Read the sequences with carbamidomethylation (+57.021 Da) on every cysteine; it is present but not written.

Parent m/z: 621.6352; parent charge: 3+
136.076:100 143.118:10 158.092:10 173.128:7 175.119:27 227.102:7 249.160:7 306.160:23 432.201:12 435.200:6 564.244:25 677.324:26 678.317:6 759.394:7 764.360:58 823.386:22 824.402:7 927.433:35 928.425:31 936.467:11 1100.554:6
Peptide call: QRM[Oxidation]PFFLYSLEEMR - 99%
Mods: oxidation on M3 | Precursor error: -0.9 ppm | Matched intensity: 82% | Bonds covered: 9 of 13 | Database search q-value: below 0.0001 | Neutral mass: 1861.884 Da
Ion assignments: Imm-Y at 136.076 | y1-NH3 at 158.092 | y1 at 175.119 | y2 at 306.160 | b3 at 432.201 | y3 at 435.200 | y4 at 564.244 | y5 at 677.324 | b6-CH4SO at 759.394 | y6 at 764.360 | b6 at 823.386 | y7 at 927.433 | b7 at 936.467

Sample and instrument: The material is from Microbacterium sp. Recorded for this sample: strain: HG3. Cleaved with trypsin. Instrument used: Q Exactive HF.